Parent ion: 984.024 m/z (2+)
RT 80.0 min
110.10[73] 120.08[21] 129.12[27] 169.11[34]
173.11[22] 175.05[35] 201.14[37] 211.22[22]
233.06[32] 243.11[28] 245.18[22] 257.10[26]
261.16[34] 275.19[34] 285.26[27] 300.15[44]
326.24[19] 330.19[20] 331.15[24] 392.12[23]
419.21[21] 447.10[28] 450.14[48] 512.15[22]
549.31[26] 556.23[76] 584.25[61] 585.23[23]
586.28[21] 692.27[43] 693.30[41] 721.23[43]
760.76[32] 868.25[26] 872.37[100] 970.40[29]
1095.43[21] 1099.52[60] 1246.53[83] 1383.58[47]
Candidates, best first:
#1 LGEFHHFNLPLLVGMSR, very strong
Backbone bonds with an ion: 9 of 16
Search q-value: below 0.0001
Order not fixed by the main ion series: L1-E3, N8-L9, P10-L12, G14-S16
Matched peaks: 175.05 = y1 | 450.14 = y4 | 549.31 = y5 | 872.37 = y8 | 1099.52 = y10 | 1246.53 = y11 | 1383.58 = y12 | 692.27 = y12²⁺ | 760.76 = y13²⁺ | 300.15 = b3 | 447.10 = b4 | 584.25 = b5 | 721.23 = b6 | 868.25 = b7 | 1095.43 = b9 | 419.21 = a4 | 556.23 = a5 | 110.10 = immonium H | 120.08 = immonium F | 585.23 = b5+i

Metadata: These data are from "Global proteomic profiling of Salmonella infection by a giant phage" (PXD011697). Sample origin: Salmonella phage SPN3US. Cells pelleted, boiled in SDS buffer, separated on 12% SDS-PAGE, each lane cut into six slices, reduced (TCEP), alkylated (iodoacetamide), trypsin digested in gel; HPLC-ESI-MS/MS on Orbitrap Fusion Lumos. Sample conditions: material: cells; medium: M9CA medium with glucose. Proteolysis was carried out with trypsin. Acquisition instrument: Orbitrap Fusion Lumos. Fragments were measured at unit resolution, so match them within 0.5 m/z.